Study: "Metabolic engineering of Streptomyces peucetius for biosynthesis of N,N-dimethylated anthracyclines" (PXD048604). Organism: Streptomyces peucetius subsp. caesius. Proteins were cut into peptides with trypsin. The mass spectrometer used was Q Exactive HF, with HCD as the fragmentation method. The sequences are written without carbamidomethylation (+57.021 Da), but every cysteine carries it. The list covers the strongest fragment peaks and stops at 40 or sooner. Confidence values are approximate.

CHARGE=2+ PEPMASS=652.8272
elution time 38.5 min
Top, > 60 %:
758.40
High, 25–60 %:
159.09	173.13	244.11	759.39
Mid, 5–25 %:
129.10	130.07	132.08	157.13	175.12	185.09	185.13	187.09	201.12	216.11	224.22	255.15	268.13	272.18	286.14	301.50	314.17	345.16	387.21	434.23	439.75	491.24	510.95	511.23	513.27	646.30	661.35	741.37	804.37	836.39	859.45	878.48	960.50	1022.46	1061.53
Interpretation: GWTTTPAVAMNR [0.99]
PTMs: none
Chemical formula: C56H89N17O17S
Theoretical neutral mass: 1303.6343 Da
Precursor error: +4.2 ppm
Protein: DUF4191 domain-containing protein (OGH68_09685, A0ABY6I4H3)
Residues: 109-120
Protein's organism: Streptomyces peucetius
Precursor neutral mass: 1303.640 Da
Residues the ladder does not order: G1-W2, A7-V8, A9-N11
What each peak is: {"175.12": "y1", "491.24": "y4", "661.35": "y6", "758.40": "y7", "859.45": "y8", "960.50": "y9", "1061.53": "y10", "244.11": "b2", "345.16": "b3", "741.37": "y7-17", "216.11": "a2", "159.09": "immonium W"}